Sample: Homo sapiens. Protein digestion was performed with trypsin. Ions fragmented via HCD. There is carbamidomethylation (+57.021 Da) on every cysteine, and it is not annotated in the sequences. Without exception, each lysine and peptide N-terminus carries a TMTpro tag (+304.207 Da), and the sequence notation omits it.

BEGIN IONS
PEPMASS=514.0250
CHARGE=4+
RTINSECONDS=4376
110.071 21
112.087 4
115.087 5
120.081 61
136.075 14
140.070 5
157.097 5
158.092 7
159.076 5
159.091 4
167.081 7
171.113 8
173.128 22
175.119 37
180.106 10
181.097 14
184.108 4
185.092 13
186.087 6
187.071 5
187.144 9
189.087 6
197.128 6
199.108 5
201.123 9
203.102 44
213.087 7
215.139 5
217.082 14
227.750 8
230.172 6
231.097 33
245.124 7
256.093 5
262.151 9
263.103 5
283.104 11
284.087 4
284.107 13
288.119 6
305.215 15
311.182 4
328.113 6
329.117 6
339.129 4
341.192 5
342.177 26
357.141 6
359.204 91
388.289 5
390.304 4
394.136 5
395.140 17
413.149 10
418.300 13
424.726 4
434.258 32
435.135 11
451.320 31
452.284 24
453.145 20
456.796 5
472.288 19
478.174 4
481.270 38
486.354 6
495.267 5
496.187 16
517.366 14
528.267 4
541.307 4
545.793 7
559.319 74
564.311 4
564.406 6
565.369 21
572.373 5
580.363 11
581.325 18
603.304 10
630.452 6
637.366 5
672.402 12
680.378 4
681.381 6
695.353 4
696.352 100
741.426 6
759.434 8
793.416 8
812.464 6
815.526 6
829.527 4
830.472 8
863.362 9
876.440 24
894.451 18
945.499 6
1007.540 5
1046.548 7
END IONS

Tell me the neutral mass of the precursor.
2052.071 Da, calculated as (m/z − 1.00728) × 4.

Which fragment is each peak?
- y1 +R, 175.119
- y2 +S, 262.151
- y3 +P, 359.204
- y3^2, 180.106
- y4 +L, 472.288
- y5 +S, 559.319
- y6 +L, 672.402
- y7 +S, 759.434
- y8 +A, 830.472
- y9 +D, 945.499
- y10 +T, 1046.548
- b1 +E, 434.258
- b2 +F, 581.325
- b3 +D, 696.352
- b5 +PT, 894.451
- b6 +I, 1007.540
- y1-NH3, 158.092
- y2-NH3, 245.124
- y3-H2O, 341.192
- y3-NH3, 342.177
- y5-H2O, 541.307
- y7-H2O, 741.426
- y8-H2O, 812.464
- b5-H2O, 876.440
- internal-PS-CO, 157.097
- internal-AS, 159.076
- internal-PS-H2O, 167.081
- internal-PT-CO, 171.113
- internal-SL-CO, 173.128
- internal-PT-H2O, 181.097
- internal-PS, 185.092
- internal-DA, 187.071
- internal-TI-CO, 187.144
- internal-TD-CO, 189.087
- internal-TI-H2O, 197.128
- internal-PT, 199.108
- internal-SL, 201.123
- internal-DP, 213.087
- internal-TI, 215.139
- internal-TD, 217.082
- internal-FD, 263.103
- internal-TDA, 288.119
- internal-PTITD, 528.267
- imm. R-NH3, 112.087
- imm. F, 120.081
- whole tag, 305.215

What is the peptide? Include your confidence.
EFDPTITDASLSLPSR, probability 99%

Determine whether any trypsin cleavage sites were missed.
No missed cleavages.

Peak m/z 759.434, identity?
The signal at m/z 759.434 corresponds to y7, namely the last 7 residues (SLSLPSR), charge 1+.

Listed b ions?
b1, b2, b3, b5 and b6.